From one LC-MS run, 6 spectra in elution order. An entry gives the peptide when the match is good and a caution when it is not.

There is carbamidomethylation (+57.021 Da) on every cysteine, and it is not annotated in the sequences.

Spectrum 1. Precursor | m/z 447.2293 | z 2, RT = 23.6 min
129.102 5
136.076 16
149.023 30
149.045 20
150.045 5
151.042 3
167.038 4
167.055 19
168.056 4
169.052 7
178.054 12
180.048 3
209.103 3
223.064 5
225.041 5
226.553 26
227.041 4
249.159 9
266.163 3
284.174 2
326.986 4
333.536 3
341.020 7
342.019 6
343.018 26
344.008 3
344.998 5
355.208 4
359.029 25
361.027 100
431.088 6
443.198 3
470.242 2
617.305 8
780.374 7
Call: IYFDAHK, probable
Precursor mass error: -0.3 ppm; Matched intensity: 14%; Protein's organism: Fervidobacterium gondwanense; Neutral mass: 892.444 Da
Fragment assignments:
284.174  y(2)
355.208  y(3)
470.242  y(4)
617.305  y(5)
780.374  y(6)
129.102  y(1)-H2O
266.163  y(2)-H2O
249.159  a(2)
136.076  imm. Y

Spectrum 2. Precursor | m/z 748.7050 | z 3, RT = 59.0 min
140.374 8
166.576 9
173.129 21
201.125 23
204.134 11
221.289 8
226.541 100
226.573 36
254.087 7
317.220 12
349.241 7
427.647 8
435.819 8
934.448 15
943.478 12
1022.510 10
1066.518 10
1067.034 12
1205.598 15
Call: LSSTDDIAHVASISANSEEIGK, possible
Neutral mass: 2243.093 Da
Fragment assignments:
204.134  y(2)
317.220  y(3)
934.448  y(9)
1205.598  y(12)
1022.510  y(20)++
201.125  b(2)
173.129  a(2)

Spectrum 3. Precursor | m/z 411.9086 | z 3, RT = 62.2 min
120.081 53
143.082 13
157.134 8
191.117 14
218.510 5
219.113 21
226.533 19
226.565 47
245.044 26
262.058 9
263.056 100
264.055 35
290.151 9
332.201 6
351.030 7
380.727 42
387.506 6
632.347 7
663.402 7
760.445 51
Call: AAFALPNFVRK, probable
Precursor mass error: +0.8 ppm; Matched intensity: 37%; Protein's organism: Fervidobacterium gondwanense; Neutral mass: 1232.704 Da
Fragment assignments:
663.402  y(5)
332.201  y(5)++
760.445  y(6)
380.727  y(6)++
143.082  b(2)
290.151  b(3)
120.081  imm. F

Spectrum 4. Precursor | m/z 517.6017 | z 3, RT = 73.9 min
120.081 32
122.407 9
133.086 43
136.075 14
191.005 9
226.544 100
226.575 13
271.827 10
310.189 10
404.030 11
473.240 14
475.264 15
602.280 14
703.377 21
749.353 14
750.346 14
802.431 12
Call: KAQFIDVFEYYK, probable
Precursor mass error: +1.0 ppm; Matched intensity: 41%; Protein's organism: Fervidobacterium gondwanense; Neutral mass: 1549.783 Da
Fragment assignments:
473.240  y(3)
602.280  y(4)
749.353  y(5)
475.264  b(4)
703.377  b(6)
802.431  b(7)
310.189  b(3)-H2O
120.081  imm. F
136.075  imm. Y

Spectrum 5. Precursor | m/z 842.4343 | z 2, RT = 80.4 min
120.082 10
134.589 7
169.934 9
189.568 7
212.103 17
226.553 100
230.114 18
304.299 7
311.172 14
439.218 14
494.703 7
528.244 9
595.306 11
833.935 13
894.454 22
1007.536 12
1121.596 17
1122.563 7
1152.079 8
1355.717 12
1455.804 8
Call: QTVSFNLGEIGVYEK, probable
Precursor mass error: +1.5 ppm; Matched intensity: 41%; Protein's organism: Fervidobacterium gondwanense; Neutral mass: 1682.854 Da
Fragment assignments:
439.218  y(3)
595.306  y(5)
894.454  y(8)
1007.536  y(9)
1121.596  y(10)
230.114  b(2)
212.103  b(2)-H2O
311.172  b(3)-H2O
120.082  imm. F

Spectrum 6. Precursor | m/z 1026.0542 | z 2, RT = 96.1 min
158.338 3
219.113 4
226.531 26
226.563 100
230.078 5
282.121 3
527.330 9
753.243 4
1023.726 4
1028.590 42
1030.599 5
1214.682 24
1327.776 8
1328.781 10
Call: FAIDNYISVPIYQPVGVR, probable
Precursor mass error: +2.5 ppm; Matched intensity: 39%; Protein's organism: Fervidobacterium gondwanense; Neutral mass: 2050.094 Da
Fragment assignments:
527.330  y(5)
1028.590  y(9)
1214.682  y(11)
1327.776  y(12)
219.113  b(2)
1328.781  y(12) isotope

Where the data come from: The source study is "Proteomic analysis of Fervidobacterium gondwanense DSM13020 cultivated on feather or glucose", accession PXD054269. The sample was obtained from Fervidobacterium gondwanense DSM 13020. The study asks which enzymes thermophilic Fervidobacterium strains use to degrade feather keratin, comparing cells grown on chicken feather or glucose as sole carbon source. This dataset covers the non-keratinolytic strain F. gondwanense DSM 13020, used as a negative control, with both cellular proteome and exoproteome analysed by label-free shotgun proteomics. Conditions of this sample: strain: DSM 13020; genome: CP126501. The proteins underwent trypsin digestion. The mass spectrometer was Orbitrap Exploris 480.